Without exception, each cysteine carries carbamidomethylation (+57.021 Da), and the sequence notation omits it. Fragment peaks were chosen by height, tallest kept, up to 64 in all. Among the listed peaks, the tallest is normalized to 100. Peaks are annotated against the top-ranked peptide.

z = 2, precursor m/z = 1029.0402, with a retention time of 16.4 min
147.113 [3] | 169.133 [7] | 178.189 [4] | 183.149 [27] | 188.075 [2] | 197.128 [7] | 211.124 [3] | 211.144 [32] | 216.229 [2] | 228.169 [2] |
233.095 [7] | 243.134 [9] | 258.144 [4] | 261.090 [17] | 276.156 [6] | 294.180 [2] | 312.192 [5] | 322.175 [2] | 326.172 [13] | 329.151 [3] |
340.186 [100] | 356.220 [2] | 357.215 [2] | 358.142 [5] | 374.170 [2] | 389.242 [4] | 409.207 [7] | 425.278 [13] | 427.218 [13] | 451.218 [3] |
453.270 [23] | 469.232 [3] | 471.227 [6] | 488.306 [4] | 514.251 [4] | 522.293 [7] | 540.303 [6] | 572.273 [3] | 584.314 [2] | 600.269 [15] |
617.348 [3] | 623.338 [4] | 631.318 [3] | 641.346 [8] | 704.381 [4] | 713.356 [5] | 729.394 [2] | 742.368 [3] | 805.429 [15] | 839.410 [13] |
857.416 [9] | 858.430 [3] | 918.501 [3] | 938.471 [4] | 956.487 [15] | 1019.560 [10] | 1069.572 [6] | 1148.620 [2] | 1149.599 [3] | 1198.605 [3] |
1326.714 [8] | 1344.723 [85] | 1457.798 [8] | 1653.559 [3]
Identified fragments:
y1: 147.113
y2: 276.156
y3: 389.242
y4: 488.306
y5: 617.348
y6: 704.381
y7: 805.429
y9: 1019.560
y12: 1344.723
y13: 1457.798
b2: 261.090
b3: 358.142
b4: 471.227
b5: 600.269
b6: 713.356
y2-H2O: 258.144
y12-H2O: 1326.714
a2: 233.095
a5: 572.273
int. EPL-H2O: 322.175
int. PVE: 326.172
int. EPL: 340.186
int. LEI: 356.220
int. PVET: 427.218
int. PLEI: 453.270
int. EPLE: 469.232
int. PVETI: 540.303
int. PVETIT: 641.346
Proposed peptides:
* MEPLEIPVETITSEVIEK (confidence 99%)
Formula: C91H153N19O32S
Bonds covered: 13 of 17
Observed mass: 2056.066 Da
Stretches of unproven order: M1-E2, P7-E9, T10-I11

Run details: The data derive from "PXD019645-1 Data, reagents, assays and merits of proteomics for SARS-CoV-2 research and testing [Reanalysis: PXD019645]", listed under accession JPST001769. Protein digestion was performed with trypsin. The instrument in this experiment was Orbitrap Fusion Lumos.